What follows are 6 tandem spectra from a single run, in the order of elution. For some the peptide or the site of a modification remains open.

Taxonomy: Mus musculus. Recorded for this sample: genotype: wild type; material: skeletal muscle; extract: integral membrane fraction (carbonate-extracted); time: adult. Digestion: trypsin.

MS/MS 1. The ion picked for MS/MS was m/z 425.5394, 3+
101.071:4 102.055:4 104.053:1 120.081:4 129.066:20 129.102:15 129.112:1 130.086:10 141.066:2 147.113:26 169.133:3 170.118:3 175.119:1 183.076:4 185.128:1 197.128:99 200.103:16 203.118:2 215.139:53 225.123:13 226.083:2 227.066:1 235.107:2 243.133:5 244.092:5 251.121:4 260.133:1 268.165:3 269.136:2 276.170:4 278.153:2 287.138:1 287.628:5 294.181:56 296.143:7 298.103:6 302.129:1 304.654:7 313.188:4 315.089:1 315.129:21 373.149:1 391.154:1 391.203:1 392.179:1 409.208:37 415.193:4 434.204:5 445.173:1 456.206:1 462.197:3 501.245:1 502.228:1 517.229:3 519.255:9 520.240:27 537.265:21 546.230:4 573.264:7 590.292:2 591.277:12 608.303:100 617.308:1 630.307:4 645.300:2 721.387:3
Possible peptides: unknown

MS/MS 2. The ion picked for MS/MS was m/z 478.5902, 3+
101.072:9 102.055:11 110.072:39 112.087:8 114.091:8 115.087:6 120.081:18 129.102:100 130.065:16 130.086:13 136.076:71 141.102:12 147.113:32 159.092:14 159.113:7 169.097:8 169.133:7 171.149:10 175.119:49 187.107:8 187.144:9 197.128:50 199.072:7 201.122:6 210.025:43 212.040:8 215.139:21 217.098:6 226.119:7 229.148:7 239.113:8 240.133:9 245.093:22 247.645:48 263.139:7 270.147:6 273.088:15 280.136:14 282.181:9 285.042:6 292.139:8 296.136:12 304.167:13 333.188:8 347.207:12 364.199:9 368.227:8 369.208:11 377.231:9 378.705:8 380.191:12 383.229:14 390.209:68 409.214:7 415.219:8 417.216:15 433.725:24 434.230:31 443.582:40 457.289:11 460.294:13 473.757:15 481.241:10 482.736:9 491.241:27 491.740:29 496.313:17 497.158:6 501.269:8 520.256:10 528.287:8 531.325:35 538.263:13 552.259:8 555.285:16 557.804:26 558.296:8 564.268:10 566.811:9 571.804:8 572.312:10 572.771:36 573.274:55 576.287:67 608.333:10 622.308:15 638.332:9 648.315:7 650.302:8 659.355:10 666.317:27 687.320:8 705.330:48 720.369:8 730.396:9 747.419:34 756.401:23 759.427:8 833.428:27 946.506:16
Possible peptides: no confident match

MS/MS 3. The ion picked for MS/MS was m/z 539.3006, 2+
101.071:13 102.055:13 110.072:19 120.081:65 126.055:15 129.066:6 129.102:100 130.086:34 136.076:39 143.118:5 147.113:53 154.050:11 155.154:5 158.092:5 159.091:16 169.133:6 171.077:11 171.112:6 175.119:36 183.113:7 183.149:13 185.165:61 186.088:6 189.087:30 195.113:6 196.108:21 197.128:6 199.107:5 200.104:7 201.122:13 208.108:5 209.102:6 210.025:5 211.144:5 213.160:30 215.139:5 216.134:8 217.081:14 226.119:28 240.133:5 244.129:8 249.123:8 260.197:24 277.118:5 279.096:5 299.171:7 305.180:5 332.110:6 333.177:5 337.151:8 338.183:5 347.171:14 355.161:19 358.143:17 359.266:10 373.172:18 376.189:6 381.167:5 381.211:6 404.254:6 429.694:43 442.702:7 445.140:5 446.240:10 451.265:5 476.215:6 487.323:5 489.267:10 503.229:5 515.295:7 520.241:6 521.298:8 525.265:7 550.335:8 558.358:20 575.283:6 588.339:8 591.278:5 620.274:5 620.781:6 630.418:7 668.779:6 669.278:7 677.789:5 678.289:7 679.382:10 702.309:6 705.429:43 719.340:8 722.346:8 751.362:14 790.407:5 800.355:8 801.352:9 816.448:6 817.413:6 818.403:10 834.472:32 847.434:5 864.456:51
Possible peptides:
* ATTVM[Oxidation]AQVLK 40%
* something else 60%
What each peak is: Q immonium (101.071), y1-H2O+ (129.102), y1-NH3+ (130.086), y1+ (147.113), y2+ (260.197), y3+ (359.266), y4+ (487.323), b5+ (520.241), y5+ (558.358), b6+ (591.278), b7-NH3+ (702.309), b7+ (719.340), a8+ (790.407), b8+ (818.403)

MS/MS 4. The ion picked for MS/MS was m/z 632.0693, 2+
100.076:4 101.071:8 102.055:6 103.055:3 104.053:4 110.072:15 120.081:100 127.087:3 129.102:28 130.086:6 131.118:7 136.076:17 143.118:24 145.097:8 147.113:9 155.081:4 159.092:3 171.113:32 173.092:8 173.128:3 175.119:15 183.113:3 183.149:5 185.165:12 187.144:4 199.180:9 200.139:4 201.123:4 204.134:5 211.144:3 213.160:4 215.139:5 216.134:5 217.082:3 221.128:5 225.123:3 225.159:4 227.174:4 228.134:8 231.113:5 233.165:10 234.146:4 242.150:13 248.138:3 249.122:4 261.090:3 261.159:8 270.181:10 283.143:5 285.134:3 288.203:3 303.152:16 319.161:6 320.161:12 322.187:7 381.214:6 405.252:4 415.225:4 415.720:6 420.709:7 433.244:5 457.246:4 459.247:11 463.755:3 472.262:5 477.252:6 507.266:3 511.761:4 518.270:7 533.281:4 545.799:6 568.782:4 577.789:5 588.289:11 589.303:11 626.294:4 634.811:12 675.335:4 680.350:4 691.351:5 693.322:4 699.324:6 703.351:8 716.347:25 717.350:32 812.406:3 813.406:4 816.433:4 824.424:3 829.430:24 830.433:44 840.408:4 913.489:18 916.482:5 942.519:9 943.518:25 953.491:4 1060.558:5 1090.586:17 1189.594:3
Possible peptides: unassigned

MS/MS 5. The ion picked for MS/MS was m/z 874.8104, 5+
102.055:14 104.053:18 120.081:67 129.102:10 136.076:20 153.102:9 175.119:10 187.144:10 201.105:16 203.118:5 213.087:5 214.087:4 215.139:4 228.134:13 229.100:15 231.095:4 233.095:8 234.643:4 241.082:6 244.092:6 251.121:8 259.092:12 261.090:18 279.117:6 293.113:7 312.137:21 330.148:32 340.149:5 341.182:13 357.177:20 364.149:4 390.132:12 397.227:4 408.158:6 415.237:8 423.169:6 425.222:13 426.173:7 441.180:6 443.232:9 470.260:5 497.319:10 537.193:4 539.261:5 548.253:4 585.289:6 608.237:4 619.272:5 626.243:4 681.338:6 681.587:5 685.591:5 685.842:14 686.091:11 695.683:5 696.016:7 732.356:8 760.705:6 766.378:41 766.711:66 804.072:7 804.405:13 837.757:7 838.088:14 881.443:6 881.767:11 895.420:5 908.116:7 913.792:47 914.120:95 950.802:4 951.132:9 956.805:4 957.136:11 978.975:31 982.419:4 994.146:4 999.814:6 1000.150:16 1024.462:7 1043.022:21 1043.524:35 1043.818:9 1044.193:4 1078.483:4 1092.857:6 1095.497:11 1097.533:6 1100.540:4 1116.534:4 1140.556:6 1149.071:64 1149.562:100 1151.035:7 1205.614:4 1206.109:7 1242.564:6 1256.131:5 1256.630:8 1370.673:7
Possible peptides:
* LNEIDFYEAFMEEPMTIPDKPNSEEEIVSFVEEHRR 99%
Mods: none | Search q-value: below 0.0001 | Species: Mus musculus
What each peak is: E immonium (102.055), M immonium (104.053), F immonium (120.081), Y immonium (136.076), y1+ (175.119), b2+ (228.134), y3++ (234.643), internal PMT-H2O (312.137), internal PMT (330.148), b3-NH3+ (340.149), internal PDK (341.182), b3+ (357.177), internal YEA (364.149), internal MEE (390.132), internal FME (408.158), internal PMTI (443.232), b4+ (470.260), b5+ (585.289), y17+++ (695.683), y17+++ iso1 (696.016), b6+ (732.356), y19+++ (766.378), y19+++ iso1 (766.711), y20+++ (804.072), y20+++ iso1 (804.405), y21+++ (837.757), y21+++ iso1 (838.088), y22+++ (881.443), b7+ (895.420), y23+++ (913.792), y23+++ iso1 (914.120), y24+++ (956.805), y24+++ iso1 (957.136), y16++ (978.975), y25+++ (999.814), y25+++ iso1 (1000.150), b8+ (1024.462), y17++ (1043.022), y17++ iso1 (1043.524), b9-NH3+ (1078.483), b9+ (1095.497), y18++ (1100.540), y19-NH3++ (1140.556), y19++ (1149.071), y19++ iso1 (1149.562), y20++ (1205.614), y20++ iso1 (1206.109), b10+ (1242.564), y21++ (1256.131), y21++ iso1 (1256.630)

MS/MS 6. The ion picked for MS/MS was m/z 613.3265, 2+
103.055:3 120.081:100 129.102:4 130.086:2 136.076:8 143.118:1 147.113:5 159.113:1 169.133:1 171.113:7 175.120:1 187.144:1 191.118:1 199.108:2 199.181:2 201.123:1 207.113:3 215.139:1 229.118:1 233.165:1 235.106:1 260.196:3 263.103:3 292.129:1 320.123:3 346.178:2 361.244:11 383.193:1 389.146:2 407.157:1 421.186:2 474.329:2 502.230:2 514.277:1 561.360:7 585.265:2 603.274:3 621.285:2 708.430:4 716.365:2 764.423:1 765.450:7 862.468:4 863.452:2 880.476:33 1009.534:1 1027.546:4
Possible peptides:
* KSFIC[Carbamidomethyl]C[Carbamidomethyl]LGLK 40%
* something else 60%
What each peak is: F immonium (120.081), y1-H2O+ (129.102), y1-NH3+ (130.086), internal LG-CO (143.118), y1+ (147.113), internal LG (171.113), b2-NH3+ (199.108), internal SF-CO (207.113), internal SF (235.106), y2+ (260.196), b3-NH3+ (346.178), y7+ (863.452)